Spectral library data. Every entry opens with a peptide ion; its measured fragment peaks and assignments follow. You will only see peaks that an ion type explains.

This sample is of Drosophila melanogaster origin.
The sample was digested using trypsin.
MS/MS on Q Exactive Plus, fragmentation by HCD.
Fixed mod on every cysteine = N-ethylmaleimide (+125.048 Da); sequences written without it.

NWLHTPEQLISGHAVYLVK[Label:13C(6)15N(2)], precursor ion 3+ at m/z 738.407
981.565:100% [y9+]; 301.130:64% [b2+]; 900.499:61% [y16++]; 273.135:56% [a2+]; 781.446:50% [y14++]; 831.970:48% [y15++]; 155.127:47% [y1+]; 732.732:45% [precursor-NH3+++]; 414.214:41% [b3+]; 1094.647:37% [y10+]
652.321:37% [b5+]; 894.529:35% [y8+]; 1119.559:35% [b9+]; 1006.474:34% [b8+]; 981.010:32% [b17++ iso1]; 891.494:30% [y16-H2O++]; 503.741:29% [b8++]; 923.966:29% [b16++]; 732.402:28% [precursor-H2O+++]; 491.285:27% [y9++]
551.274:25% [b4+]; 254.196:23% [y2+]; 980.500:21% [b17++]; 700.451:21% [y6+]; 239.114:21% [internal HT]; 842.435:21% [b15++]; 560.283:20% [b9++]; 419.258:17% [y7++]; 1561.883:16% [y14+]; 547.826:15% [y10++]
251.150:15% [internal LH]; 530.343:14% [y4+]
P(correct): 99%

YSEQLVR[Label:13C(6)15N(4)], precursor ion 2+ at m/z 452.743
136.076:100% [imm. Y]; 741.413:35% [y6+]; 654.381:28% [y5+]; 223.108:26% [a2+]; 525.339:15% [y4+]; 185.127:14% [y1+]; 251.103:12% [b2+]; 397.280:8% [y3+]; 284.196:8% [y2+]; 86.097:6% [imm. L/I]
233.092:6% [b2-H2O+]; 102.056:5% [imm. E]; 723.403:4% [y6-H2O+]; 72.082:4% [imm. V]; 362.135:3% [b3-H2O+]; 84.045:3% [imm. E-H2O]; 636.371:2% [y5-H2O+]; 101.071:2% [imm. Q]; 217.082:2% [internal SE]; 443.737:2% [precursor-H2O++]
199.072:2% [internal SE-H2O]
P(correct): 99%

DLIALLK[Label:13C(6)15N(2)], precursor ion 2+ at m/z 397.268
201.124:100% [a2+]; 86.097:47% [imm. L/I]; 565.417:43% [y5+]; 452.332:27% [y4+]; 229.118:26% [b2+]; 268.211:14% [y2+]; 298.213:13% [internal LIA]; 185.128:12% [internal IA]; 155.127:9% [y1+]; 381.295:7% [y3+]
137.117:4% [y1-H2O+]; 88.040:4% [a1+]; 283.212:2% [y5++]; 157.134:2% [internal IA-CO]; 411.297:2% [internal LIAL]; 250.200:2% [y2-H2O+]; 342.202:2% [b3+]
P(correct): 99%